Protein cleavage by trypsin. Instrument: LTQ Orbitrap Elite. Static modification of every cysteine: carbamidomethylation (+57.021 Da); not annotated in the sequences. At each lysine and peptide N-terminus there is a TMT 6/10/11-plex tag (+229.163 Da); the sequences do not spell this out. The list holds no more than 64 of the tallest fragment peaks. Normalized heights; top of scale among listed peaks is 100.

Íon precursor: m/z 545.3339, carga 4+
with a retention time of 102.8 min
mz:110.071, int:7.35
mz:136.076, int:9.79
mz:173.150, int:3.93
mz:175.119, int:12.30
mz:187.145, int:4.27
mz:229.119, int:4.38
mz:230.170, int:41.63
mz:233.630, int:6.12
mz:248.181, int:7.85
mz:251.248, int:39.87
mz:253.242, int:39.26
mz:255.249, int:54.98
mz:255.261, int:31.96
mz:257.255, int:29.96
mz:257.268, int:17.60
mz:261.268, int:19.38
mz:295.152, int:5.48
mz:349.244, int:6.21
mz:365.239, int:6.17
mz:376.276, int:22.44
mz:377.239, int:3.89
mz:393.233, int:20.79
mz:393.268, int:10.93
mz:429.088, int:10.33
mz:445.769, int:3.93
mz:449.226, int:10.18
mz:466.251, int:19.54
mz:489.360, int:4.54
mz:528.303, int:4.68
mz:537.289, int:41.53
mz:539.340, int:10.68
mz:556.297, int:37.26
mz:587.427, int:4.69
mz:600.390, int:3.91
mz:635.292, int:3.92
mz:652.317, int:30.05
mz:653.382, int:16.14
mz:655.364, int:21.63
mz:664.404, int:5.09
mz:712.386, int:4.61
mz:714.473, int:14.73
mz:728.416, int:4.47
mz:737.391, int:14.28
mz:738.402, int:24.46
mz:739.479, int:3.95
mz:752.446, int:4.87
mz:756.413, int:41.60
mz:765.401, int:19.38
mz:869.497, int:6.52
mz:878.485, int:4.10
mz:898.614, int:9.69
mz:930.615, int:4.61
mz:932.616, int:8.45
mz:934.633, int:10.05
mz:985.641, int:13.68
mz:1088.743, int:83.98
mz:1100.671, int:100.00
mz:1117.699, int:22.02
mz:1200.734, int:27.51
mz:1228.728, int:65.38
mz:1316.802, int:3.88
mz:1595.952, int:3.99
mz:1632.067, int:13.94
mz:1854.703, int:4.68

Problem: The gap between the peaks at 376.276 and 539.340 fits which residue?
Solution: Here the gap is 163.064, a match for tyrosine (Y) with its residue mass of 163.063.

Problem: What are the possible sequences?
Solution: {"KPTLSDQVVVNYK": "99%"}

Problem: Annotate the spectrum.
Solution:
mz,ion
1100.671,b_6+
1228.728,b_7+
230.170,intact tag
1200.734,a_7+
376.276,y_1+
653.382,y_3+
985.641,b_5+
393.268,b_3++
539.340,y_2+
136.076,Imm-Y
898.614,b_4+
664.404,b_8++
752.446,y_4+
587.427,b_1+

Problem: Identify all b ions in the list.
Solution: b1, b3, b4, b5, b6, b7 and b8.